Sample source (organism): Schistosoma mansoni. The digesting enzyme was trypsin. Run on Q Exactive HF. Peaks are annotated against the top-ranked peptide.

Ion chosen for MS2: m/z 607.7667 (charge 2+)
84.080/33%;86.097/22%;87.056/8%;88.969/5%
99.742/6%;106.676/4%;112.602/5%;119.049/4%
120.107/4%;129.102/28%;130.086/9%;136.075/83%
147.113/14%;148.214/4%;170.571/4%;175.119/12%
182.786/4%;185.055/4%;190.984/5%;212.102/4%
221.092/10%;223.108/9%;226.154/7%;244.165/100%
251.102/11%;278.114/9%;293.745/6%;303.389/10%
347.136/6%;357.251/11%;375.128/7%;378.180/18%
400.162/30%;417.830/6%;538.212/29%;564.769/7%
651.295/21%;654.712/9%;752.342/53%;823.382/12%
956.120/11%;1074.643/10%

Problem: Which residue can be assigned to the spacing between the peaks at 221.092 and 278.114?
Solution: A difference of 57.022 is observed; it matches glycine (G), residue mass 57.021.

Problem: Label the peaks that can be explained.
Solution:
mz,ion
147.113,y1 +K
378.180,y3 +C(cam)A
538.212,y4 +C(cam)
651.295,y5 +L
752.342,y6 +T
823.382,y7 +A
221.092,b2 +YG
278.114,b3 +G
129.102,y1-H2O
130.086,y1-NH3
375.128,b4-NH3
84.080,imm K-NH3
86.097,imm L/I
87.056,imm N
136.075,imm Y

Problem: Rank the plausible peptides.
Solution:
1. YGGNATLC(cam)C(cam)AK, very high, 99%

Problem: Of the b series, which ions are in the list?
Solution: b2 and b3.

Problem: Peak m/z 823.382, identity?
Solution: The peak at m/z 823.382 is the ion y7, which here means the last 7 residues (ATLCCAK), charge 1+.

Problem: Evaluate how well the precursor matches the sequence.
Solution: theoretical_mz=607.7683; error=-2.6 ppm.

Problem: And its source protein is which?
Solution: Phosphorylase b kinase regulatory subunit (A0A3Q0KPK2), residues 1291 to 1301; it is shared, with other genes numbering 1.